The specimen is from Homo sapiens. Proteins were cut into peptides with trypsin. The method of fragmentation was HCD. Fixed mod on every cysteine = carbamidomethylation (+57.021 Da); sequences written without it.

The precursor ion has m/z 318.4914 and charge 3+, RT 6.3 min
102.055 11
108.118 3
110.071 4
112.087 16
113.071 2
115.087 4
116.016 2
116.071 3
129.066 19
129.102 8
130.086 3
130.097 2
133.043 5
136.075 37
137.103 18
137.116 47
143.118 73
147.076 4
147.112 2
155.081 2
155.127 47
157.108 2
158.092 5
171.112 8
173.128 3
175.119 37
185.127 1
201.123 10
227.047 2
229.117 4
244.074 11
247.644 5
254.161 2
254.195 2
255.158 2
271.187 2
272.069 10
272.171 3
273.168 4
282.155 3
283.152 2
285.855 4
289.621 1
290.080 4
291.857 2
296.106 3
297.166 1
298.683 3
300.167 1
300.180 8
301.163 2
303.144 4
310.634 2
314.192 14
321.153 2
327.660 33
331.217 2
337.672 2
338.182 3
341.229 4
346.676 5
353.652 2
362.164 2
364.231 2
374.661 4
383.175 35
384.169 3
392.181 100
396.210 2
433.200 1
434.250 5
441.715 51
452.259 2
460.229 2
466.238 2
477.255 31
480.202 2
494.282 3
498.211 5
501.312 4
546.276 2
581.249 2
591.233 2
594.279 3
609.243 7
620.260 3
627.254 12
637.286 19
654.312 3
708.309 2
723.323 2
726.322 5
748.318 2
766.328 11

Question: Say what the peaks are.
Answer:
- 175.119: y1
- 331.217: y2
- 494.282: y3
- 247.644: y3++
- 654.312: y4
- 327.660: y4++
- 392.181: y5++
- 441.715: y6++
- 171.112: b2
- 157.108: y1-H2O
- 158.092: y1-NH3
- 314.192: y2-NH3
- 477.255: y3-NH3
- 637.286: y4-NH3
- 766.328: y5-NH3
- 383.175: y5-H2O++
- 433.200: y6-NH3++
- 143.118: a2
- 201.123: VE-CO internal
- 229.117: VE internal
- 272.069: EC-H2O internal
- 290.080: EC internal
- 480.202: CYR internal
- 609.243: ECYR internal
- 102.055: imm. E
- 112.087: imm. R-NH3
- 133.043: imm. C(cam)
- 136.075: imm. Y

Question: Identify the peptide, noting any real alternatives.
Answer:
1. AVECYRR (confident)

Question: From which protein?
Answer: RANBP2-like and GRIP domain-containing protein 1 (RGPD1, P0DJD0), residues 70 to 76 (shared; other genes: 6).

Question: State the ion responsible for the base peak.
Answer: Assignment for m/z 392.181: y5++, i.e. the last 5 residues (ECYRR), charge 2+.

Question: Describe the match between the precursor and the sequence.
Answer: The computed m/z is 318.4922; the error is therefore -2.6 ppm.